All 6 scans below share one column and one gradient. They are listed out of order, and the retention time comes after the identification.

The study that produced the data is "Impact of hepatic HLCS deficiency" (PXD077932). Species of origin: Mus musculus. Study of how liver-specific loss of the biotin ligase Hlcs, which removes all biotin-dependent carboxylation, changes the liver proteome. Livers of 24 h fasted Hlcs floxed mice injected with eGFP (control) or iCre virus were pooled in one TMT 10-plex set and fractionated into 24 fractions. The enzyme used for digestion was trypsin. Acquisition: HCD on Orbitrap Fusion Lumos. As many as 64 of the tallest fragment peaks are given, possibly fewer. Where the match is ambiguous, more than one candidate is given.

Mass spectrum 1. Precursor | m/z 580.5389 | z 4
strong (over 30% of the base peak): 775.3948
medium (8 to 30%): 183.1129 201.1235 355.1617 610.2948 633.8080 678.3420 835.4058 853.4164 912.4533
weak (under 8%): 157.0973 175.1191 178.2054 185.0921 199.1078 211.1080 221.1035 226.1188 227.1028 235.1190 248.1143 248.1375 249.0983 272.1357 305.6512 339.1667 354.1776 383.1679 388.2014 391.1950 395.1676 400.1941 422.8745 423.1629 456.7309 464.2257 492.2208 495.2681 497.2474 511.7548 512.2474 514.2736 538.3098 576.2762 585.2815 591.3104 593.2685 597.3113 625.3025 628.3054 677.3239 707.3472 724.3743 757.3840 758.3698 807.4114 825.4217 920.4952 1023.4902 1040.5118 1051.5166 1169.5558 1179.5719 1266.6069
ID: EVQRDPQLSPEQHPSSLSER (very strong)
Fragment assignments: 157.0973 = SP-CO internal; 175.1191 = y1; 185.0921 = SP internal; 199.1078 = PE-CO internal; 201.1235 = a2; 211.1080 = b2-H2O; 226.1188 = PQ internal; 227.1028 = PE internal; 235.1190 = HP internal; 248.1375 = b4-H2O++; 272.1357 = RD internal; 305.6512 = b5-H2O++; 339.1667 = b3-H2O; 354.1776 = b6-H2O++; 355.1617 = PEQ internal; 388.2014 = y7++; 391.1950 = y3; 395.1676 = EQH internal; 400.1941 = QRD internal; 422.8745 = y11+++; 456.7309 = y8++; 492.2208 = PEQH internal; 495.2681 = b4-H2O; 497.2474 = QRDP internal; 511.7548 = y9-H2O++; 512.2474 = y9-NH3++; 585.2815 = y10++; 591.3104 = y5; 610.2948 = b5-H2O; 628.3054 = b5; 633.8080 = y11++; 677.3239 = y12++; 678.3420 = y6; 707.3472 = b6-H2O; 757.3840 = y7-H2O; 758.3698 = y7-NH3; 775.3948 = y7; 825.4217 = a7; 835.4058 = b7-H2O; 853.4164 = b7; 912.4533 = y8; 1023.4902 = y9-NH3; 1040.5118 = y9; 1169.5558 = y10; 1266.6069 = y11
Eluted at 28.3 min

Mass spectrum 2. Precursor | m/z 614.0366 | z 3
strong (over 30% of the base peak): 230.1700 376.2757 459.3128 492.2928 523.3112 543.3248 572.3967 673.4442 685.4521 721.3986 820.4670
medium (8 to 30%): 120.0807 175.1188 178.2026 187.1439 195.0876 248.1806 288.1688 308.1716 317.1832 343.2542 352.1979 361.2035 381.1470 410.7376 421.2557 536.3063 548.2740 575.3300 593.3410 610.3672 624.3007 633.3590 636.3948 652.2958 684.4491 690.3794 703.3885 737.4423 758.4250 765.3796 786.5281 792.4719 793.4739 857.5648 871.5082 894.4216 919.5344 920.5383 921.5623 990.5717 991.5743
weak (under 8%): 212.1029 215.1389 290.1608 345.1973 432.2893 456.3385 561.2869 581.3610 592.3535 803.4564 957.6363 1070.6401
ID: HGILATQVVALTLM(ox)K(tmt) (very strong)
Fragment assignments: 187.1439 = LT-CO internal; 195.0876 = b2; 215.1389 = LT internal; 230.1700 = whole tag; 288.1688 = b6-H2O++; 290.1608 = b3-H2O; 308.1716 = b3; 352.1979 = b7-H2O++; 361.2035 = b7++; 376.2757 = y1; 410.7376 = b8++; 421.2557 = b4; 459.3128 = y2-CH4SO; 492.2928 = b5; 523.3112 = y2; 543.3248 = b11-H2O++; 572.3967 = y3-CH4SO; 575.3300 = b6-H2O; 593.3410 = b6; 636.3948 = y3; 673.4442 = y4-CH4SO; 703.3885 = b7-H2O; 721.3986 = b7; 737.4423 = y4; 786.5281 = y5-CH4SO; 792.4719 = a8; 793.4739 = a8 M+1; 820.4670 = b8; 857.5648 = y6-CH4SO; 919.5344 = b9; 921.5623 = y6; 990.5717 = b10
Eluted at 65.0 min

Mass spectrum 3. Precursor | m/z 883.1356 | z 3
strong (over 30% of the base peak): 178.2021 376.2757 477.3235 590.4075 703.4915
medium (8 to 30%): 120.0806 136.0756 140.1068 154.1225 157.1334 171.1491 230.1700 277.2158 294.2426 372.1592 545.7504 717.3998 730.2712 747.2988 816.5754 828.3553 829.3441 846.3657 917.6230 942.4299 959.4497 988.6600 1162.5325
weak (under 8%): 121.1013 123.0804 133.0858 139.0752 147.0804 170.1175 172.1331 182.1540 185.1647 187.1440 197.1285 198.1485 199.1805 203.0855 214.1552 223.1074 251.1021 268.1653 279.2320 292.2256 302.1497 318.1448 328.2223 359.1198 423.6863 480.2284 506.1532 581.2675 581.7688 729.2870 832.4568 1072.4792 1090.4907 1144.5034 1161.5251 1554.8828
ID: QLM(ox)DNEVLMAFTSYATIILTK(tmt) (very strong)
Fragment assignments: 120.0806 = immonium F; 136.0756 = immonium Y; 203.0855 = MA internal; 214.1552 = a2; 223.1074 = SY-CO internal; 230.1700 = whole tag; 251.1021 = SY internal; 328.2223 = TII internal; 359.1198 = DNE internal; 372.1592 = b3-NH3; 376.2757 = y1; 477.3235 = y2; 506.1532 = M(ox)DNE internal; 590.4075 = y3; 703.4915 = y4; 729.2870 = b6-H2O; 730.2712 = b6-NH3; 747.2988 = b6; 816.5754 = y5; 828.3553 = b7-H2O; 829.3441 = b7-NH3; 846.3657 = b7; 917.6230 = y6; 942.4299 = b8-NH3; 959.4497 = b8; 988.6600 = y7; 1072.4792 = b9-H2O; 1090.4907 = b9; 1144.5034 = b10-NH3; 1161.5251 = b10
Eluted at 84.2 min

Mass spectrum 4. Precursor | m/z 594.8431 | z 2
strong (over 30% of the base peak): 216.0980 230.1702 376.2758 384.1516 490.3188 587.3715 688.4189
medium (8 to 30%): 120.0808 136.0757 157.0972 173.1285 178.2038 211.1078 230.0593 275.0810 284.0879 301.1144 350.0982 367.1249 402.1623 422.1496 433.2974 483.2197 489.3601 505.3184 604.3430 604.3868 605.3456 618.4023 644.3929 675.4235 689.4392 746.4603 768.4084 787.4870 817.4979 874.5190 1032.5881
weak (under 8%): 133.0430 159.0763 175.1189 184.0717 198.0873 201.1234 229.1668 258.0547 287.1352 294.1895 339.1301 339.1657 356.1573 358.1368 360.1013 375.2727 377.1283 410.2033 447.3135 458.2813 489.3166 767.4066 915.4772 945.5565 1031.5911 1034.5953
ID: TNVGQALEK(tmt) (very strong)
Fragment assignments: 198.0873 = b2-H2O; 216.0980 = b2; 230.1702 = whole tag; 376.2758 = y1; 483.2197 = b5-NH3; 505.3184 = y2; 618.4023 = y3; 689.4392 = y4; 817.4979 = y5; 874.5190 = y6
Eluted at 34.8 min

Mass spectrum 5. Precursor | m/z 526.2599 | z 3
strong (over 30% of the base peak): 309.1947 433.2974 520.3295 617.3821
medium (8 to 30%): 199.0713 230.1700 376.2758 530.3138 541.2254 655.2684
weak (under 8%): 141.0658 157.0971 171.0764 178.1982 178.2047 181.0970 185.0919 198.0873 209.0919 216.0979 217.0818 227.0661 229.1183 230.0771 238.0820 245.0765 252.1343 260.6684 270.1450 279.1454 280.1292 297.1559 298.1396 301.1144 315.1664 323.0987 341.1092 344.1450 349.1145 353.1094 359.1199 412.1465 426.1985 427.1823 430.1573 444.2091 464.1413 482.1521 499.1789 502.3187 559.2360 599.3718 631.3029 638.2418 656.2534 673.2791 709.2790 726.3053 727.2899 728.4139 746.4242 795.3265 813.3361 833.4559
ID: QSVEDNASEPSGK(tmt) (very strong)
Fragment assignments: 157.0971 = PS-CO internal; 185.0919 = PS internal; 198.0873 = b2-H2O; 199.0713 = b2-NH3; 216.0979 = b2; 217.0818 = SE internal; 227.0661 = ED-H2O internal; 229.1183 = VE internal; 230.0771 = DN internal; 230.1700 = whole tag; 245.0765 = ED internal; 260.6684 = y3++; 297.1559 = b3-H2O; 298.1396 = b3-NH3; 301.1144 = DNA internal; 309.1947 = y4++; 315.1664 = b3; 341.1092 = EDN-H2O internal; 344.1450 = VED internal; 359.1199 = EDN internal; 376.2758 = y1; 426.1985 = b4-H2O; 427.1823 = b4-NH3; 430.1573 = EDNA internal; 433.2974 = y2; 444.2091 = b4; 502.3187 = y3-H2O; 520.3295 = y3; 541.2254 = b5-H2O; 559.2360 = b5; 599.3718 = y4-H2O; 617.3821 = y4; 655.2684 = b6-H2O; 656.2534 = b6-NH3; 673.2791 = b6; 726.3053 = b7-H2O; 727.2899 = b7-NH3; 728.4139 = y5-H2O; 746.4242 = y5; 813.3361 = b8-H2O; 833.4559 = y6
Eluted at 21.7 min

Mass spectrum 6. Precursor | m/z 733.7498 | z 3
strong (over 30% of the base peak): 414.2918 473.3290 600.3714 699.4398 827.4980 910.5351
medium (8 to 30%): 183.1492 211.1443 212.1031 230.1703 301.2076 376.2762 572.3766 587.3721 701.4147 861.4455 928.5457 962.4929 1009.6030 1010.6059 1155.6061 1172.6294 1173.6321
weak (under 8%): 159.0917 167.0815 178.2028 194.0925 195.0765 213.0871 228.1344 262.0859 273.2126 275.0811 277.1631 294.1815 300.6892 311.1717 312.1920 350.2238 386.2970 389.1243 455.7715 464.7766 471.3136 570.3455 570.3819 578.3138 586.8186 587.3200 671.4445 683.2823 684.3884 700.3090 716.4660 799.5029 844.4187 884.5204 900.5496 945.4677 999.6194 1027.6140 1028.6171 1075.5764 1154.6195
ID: (tmt)-AIWVQTVPLTC(cam)NNPK(tmt) (very strong)
Fragment assignments: 159.0917 = immonium W; 183.1492 = PL-CO internal; 211.1443 = PL internal; 212.1031 = NP internal; 228.1344 = VQ internal; 230.1703 = whole tag; 262.0859 = TC(cam) internal; 273.2126 = a1; 275.0811 = C(cam)N internal; 294.1815 = PLT-H2O internal; 301.2076 = b1; 312.1920 = PLT internal; 376.2762 = y1; 386.2970 = a2; 389.1243 = C(cam)NN internal; 414.2918 = b2; 473.3290 = y2; 570.3455 = y3-NH3; 572.3766 = a3; 586.8186 = y8++; 587.3200 = y8++ M+1; 587.3721 = y3; 600.3714 = b3; 671.4445 = a4; 684.3884 = y4-NH3; 699.4398 = b4; 700.3090 = PLTC(cam)NN internal; 701.4147 = y4; 799.5029 = a5; 827.4980 = b5; 844.4187 = y5-NH3; 861.4455 = y5; 900.5496 = a6; 910.5351 = b6-H2O; 928.5457 = b6; 945.4677 = y6-NH3; 962.4929 = y6; 999.6194 = a7; 1009.6030 = b7-H2O; 1010.6059 = b7-H2O M+1; 1027.6140 = b7; 1028.6171 = b7 M+1; 1075.5764 = y7; 1154.6195 = y8-H2O; 1155.6061 = y8-NH3; 1172.6294 = y8; 1173.6321 = y8 M+1
Eluted at 63.3 min